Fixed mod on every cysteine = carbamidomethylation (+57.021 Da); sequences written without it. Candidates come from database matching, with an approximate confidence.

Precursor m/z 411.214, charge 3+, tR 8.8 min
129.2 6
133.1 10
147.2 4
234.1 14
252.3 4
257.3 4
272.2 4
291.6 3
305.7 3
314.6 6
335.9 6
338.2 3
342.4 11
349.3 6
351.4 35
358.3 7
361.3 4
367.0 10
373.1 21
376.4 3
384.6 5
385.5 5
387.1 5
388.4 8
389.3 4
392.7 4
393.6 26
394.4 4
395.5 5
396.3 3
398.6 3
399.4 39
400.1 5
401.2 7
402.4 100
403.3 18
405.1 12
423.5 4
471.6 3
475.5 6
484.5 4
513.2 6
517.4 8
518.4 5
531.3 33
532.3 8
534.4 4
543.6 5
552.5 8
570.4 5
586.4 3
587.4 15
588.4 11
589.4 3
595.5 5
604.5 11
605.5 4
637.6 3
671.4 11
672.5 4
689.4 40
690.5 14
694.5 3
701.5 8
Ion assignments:
552.5 → y10^2
388.4 → y3
147.2 → y1
Assignment: QMGADILDIQK
Confidence: weak, 40%
Neutral mass: 1230.620 Da

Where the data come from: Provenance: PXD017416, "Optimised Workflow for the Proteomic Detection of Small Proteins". The sample comes from Bacillus subtilis subsp. subtilis str. 168. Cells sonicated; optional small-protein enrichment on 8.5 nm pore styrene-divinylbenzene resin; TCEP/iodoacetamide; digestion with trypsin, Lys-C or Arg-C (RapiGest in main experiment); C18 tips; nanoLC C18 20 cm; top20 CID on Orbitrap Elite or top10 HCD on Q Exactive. Experimental condition: strain: 168 trp+; material: cells (intracellular proteins); extract: Arg-C digest; method: LTQ Orbitrap Elite, CID. Proteins were proteolysed with trypsin. Fragmentation mode: CID. Fragment masses are of low resolution, good to about 0.5 m/z.